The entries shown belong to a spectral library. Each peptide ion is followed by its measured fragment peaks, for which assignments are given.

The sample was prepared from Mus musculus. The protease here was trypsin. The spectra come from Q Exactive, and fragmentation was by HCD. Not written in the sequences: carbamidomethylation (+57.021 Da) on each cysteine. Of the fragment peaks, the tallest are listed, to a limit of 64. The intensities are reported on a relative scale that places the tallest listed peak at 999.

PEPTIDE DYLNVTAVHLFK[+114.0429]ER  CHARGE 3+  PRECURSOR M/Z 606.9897
1) 129.102=184
2) 130.065=37
3) 131.118=33
4) 136.076=246 "immonium Y"
5) 147.113=51
6) 159.091=120
7) 175.118=84 "y1"
8) 183.113=37 "int(VT-H2O)"
9) 185.164=31
10) 186.123=90 "int(NV-CO)"
11) 200.137=27 "int(LN-CO)"
12) 201.123=48 "int(VT)"
13) 213.160=33
14) 214.118=92 "int(NV)"
15) 228.134=170 "int(LN)"
16) 234.145=37
17) 242.149=81
18) 246.180=34
19) 251.102=999 "a2"
20) 273.136=31
21) 279.097=332 "b2"
22) 386.203=29 "int(NVTA)"
23) 472.255=153 "y6++"
24) 484.239=84
25) 508.281=31
26) 521.792=43 "y7++"
27) 527.271=37
28) 546.300=44 "y3"
29) 557.313=40 "y8++"
30) 595.319=35
31) 597.322=122
32) 633.306=32
33) 657.369=198 "y10++"
34) 693.365=266 "y4"
35) 705.883=100 "y11-NH3++"
36) 710.410=50
37) 714.388=308 "y11++"
38) 728.432=37
39) 731.393=31
40) 762.417=37 "y12-NH3++"
41) 770.932=135 "y12++"
42) 771.432=172 "y12++ M+1"
43) 806.449=257 "y5"
44) 810.419=31
45) 896.489=30
46) 924.446=32
47) 943.509=324 "y6"
48) 1042.573=124 "y7"
49) 1113.609=91 "y8"
50) 1214.660=120 "y9"
Match confidence: almost certain

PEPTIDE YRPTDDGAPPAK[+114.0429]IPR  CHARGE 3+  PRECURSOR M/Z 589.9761
1) 129.102=10
2) 136.075=13 "immonium Y"
3) 141.102=17
4) 175.118=14 "y1"
5) 272.172=55 "y2"
6) 303.145=43 "b2-NH3"
7) 320.171=55 "b2"
8) 385.255=28 "y3"
9) 398.245=281 "y6++"
10) 403.176=34 "b7++"
11) 424.698=12
12) 438.695=33 "b8++"
13) 446.771=999 "y7++"
14) 524.320=31 "int(PAK[+114.0429]I)"
15) 621.374=15 "int(PPAK[+114.0429]I)"
16) 627.396=58 "y4"
17) 633.299=49 "b5"
18) 698.429=101 "y5"
19) 748.323=73 "b6"
20) 749.337=12
21) 795.482=601 "y6"
22) 805.346=259 "b7"
23) 848.389=346 "a8"
24) 858.372=12 "b8-H2O"
25) 876.383=613 "b8"
26) 892.535=224 "y7"
Match confidence: almost certain

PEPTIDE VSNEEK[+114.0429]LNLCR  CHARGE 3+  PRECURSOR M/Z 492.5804
1) 102.055=120 "immonium E"
2) 110.071=141
3) 115.050=114
4) 120.081=198
5) 129.102=206
6) 130.086=42
7) 136.075=109
8) 141.102=87
9) 145.061=45
10) 147.113=93
11) 155.081=33
12) 157.061=72
13) 159.113=484 "a2"
14) 175.119=348 "y1"
15) 185.056=64
16) 187.107=288 "b2"
17) 202.082=187 "int(SN)"
18) 216.098=45 "int(NE-CO)"
19) 226.082=36 "int(NE-H2O)"
20) 228.133=31 "int(LN)"
21) 244.092=95 "int(NE)"
22) 259.092=40 "int(EE)"
23) 314.096=42
24) 318.121=83 "y2-NH3"
25) 331.124=101 "int(SNE)"
26) 335.149=450 "y2"
27) 345.222=44
28) 356.227=71 "int(K[+114.0429]L)"
29) 373.135=76 "int(NEE)"
30) 432.749=32
31) 448.233=446 "y3"
32) 459.253=65 "y6++"
33) 460.165=67 "int(SNEE)"
34) 486.260=39
35) 514.767=44 "y7-H2O++"
36) 516.290=31
37) 522.268=39
38) 545.248=68 "y4-NH3"
39) 559.234=39 "b5"
40) 562.276=999 "y4"
41) 564.273=41
42) 565.315=34
43) 570.286=34
44) 579.288=43 "y8-H2O++"
45) 579.786=112 "y8-NH3++"
46) 588.291=131 "y8++"
47) 616.802=31
48) 622.313=82
49) 623.307=34
50) 631.815=172
51) 645.310=75 "y9++"
52) 660.313=34
53) 675.250=32
54) 675.360=736 "y5"
55) 680.308=74
56) 686.326=32
57) 688.825=138
58) 815.383=30
59) 860.465=30
60) 917.501=185 "y6"
61) 918.492=42
62) 1029.512=33 "y7-NH3"
63) 1046.538=187 "y7"
64) 1175.586=83 "y8"
Match confidence: almost certain